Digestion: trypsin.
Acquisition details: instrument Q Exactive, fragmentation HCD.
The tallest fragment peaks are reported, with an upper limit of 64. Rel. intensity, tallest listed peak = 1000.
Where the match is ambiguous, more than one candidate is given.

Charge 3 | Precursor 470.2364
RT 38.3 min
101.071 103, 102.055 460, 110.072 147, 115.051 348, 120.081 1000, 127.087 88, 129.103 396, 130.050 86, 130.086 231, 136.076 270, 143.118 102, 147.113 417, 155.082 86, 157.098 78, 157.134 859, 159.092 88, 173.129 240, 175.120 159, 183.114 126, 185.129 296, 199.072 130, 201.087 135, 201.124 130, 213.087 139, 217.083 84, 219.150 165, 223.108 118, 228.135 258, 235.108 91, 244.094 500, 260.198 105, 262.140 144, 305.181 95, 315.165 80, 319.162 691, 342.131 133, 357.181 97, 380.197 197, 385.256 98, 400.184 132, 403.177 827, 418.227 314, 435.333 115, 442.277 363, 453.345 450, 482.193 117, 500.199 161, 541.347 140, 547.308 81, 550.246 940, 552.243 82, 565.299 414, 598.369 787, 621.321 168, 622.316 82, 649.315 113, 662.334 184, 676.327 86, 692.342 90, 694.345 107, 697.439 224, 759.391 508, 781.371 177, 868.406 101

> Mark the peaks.
F immonium = 120.081; a2 = 157.134; y3 = 319.162; E immonium = 102.055; y1 = 147.113; y5 = 565.299; y1-H2O = 129.103; y4 = 418.227; b2 = 185.129; y1-NH3 = 130.086; y7 = 781.371; y2 = 262.140; y6 = 694.345; y8 = 868.406; y6-H2O = 676.327

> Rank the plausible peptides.
AILNESSEFVGDK
Certainty: very high
Likely interfering peptide: RMDFVPDESAIK (3+), giving y2 = 260.198; b3 = 403.177; y5 = 547.308; b4 = 550.246; b5 = 649.315; y6 = 662.334; y7 = 759.391